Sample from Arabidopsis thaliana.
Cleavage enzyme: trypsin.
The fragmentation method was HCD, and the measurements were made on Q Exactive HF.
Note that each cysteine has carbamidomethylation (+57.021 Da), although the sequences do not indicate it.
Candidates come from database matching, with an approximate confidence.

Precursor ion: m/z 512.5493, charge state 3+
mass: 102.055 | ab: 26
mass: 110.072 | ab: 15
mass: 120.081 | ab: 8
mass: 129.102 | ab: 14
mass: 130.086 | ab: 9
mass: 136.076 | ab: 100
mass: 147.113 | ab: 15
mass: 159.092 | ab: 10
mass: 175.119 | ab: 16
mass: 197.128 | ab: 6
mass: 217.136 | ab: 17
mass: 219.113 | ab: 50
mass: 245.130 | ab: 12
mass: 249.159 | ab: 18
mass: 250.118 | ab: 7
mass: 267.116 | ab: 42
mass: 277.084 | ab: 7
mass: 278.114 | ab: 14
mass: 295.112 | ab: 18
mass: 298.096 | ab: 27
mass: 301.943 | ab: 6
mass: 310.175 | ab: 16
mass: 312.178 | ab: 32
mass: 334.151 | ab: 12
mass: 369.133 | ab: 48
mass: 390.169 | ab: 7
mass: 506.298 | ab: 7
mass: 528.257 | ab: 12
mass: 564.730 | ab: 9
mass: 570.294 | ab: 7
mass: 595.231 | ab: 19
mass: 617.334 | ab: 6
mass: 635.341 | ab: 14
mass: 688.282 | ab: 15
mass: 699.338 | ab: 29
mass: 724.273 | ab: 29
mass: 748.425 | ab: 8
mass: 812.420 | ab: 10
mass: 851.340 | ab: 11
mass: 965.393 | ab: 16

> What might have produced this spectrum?
YMIYNYCTDHR, very strong, 99%

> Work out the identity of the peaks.
175.12 y1 | 312.18 y2 | 528.26 y4 | 688.28 y5 | 851.34 y6 | 965.39 y7 | 564.73 y8++ | 295.11 b2 | 267.12 a2 | 110.07 H immonium | 136.08 Y immonium

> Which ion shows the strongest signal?
m/z 136.076 is assigned as Y immonium, that is, the immonium ion of tyrosine.

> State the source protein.
Xyloglucan endotransglucosylase/hydrolase protein 24 (XTH24, P24806), residues 245 to 255.

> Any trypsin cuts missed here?
No site was missed.

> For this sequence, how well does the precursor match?
Computed m/z 512.5517, giving -4.7 ppm error.